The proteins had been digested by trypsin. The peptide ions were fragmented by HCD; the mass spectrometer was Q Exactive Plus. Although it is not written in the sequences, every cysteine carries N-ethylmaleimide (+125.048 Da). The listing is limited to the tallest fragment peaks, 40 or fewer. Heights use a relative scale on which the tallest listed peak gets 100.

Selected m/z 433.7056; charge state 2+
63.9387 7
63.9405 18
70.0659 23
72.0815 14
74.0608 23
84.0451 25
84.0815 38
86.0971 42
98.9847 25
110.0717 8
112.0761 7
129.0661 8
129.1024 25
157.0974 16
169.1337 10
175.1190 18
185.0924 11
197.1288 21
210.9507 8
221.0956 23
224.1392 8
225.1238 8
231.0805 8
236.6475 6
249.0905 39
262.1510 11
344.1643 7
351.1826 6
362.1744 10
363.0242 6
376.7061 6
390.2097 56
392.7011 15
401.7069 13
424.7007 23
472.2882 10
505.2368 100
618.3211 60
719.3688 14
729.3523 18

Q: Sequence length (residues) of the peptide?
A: It has 8 residues.

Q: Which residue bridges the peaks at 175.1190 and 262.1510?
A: Measured gap 87.0320 versus residue mass 87.0320: a match to serine (S).

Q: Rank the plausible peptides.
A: M[+15.9949]TIDGASR 0.99

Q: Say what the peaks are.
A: y1 (175.1190), y2 (262.1510), y4 (390.2097), y5 (505.2368), y6 (618.3211), y7 (719.3688), b2 (249.0905), b3 (362.1744), y7-H2O^2+ (351.1826), b2-CH4SO (185.0924), b2-H2O (231.0805), b3-H2O (344.1643), a2 (221.0956), parent-CH4SO^2+ (401.7069), parent-H2O^2+ (424.7007), internal-GA (129.0661), immonium T (74.0608), immonium L/I (86.0971)